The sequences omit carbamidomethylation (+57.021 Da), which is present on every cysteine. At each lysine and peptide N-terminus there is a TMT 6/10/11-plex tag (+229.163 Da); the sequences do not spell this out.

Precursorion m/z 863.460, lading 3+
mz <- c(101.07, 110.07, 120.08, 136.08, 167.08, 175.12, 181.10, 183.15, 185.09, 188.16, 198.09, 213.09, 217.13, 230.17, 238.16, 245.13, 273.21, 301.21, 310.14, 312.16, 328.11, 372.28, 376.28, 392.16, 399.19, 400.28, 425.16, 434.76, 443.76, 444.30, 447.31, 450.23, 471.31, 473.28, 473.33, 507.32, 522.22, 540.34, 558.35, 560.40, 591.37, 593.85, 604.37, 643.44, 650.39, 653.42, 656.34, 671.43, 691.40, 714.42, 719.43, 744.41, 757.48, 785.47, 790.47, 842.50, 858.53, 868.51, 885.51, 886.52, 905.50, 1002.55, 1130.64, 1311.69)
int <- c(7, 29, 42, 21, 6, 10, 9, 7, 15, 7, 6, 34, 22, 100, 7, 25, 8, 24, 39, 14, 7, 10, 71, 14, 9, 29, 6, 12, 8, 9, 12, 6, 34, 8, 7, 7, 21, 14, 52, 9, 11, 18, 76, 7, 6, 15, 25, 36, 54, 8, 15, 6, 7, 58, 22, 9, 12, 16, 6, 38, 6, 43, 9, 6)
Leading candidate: AVASLNTPFM[Oxidation]PPDPDVSPMK [secure, 99%]
PTMs: oxidation on M10
Formula: C110[13C]8H188N24[15N]2O34S2
Bond coverage: 16 of 19
Protein match: Bifunctional epoxide hydrolase 2 (Ephx2, P34914)
Residues: 352-371
Neutral mass: 2587.358 Da
Residues the ladder does not order: P8-F9, P11-D13
What each peak is:
- 376.28: y1 +K
- 507.32: y2 +M
- 604.37: y3 +P
- 691.40: y4 +S
- 790.47: y5 +V
- 905.50: y6 +D
- 1002.55: y7 +P
- 1311.69: y10 +PPD
- 656.34: y10++
- 301.21: b1 +A
- 400.28: b2 +V
- 471.31: b3 +A
- 558.35: b4 +S
- 671.43: b5 +L
- 785.47: b6 +N
- 886.52: b7 +T
- 1130.64: b9 +PF
- 540.34: b4-H2O
- 653.42: b5-H2O
- 868.51: b7-H2O
- 273.21: a1
- 372.28: a2
- 643.44: a5
- 757.48: a6
- 858.53: a7
- 167.08: internal-SP-H2O
- 185.09: internal-SP
- 213.09: internal-PD
- 217.13: internal-PF-CO
- 245.13: internal-PF
- 310.14: internal-PPD
- 312.16: internal-PDV
- 328.11: internal-DPD
- 392.16: internal-PFM[Oxidation]
- 399.19: internal-PDVS
- 425.16: internal-PDPD
- 522.22: internal-PPDPD
- 120.08: F immonium
- 230.17: intact tag

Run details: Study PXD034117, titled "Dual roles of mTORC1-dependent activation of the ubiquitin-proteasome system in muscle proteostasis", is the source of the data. Source species: Mus musculus. Recorded for this sample: material: skeletal muscle. Digestion: trypsin. MS/MS acquired on Q Exactive HF.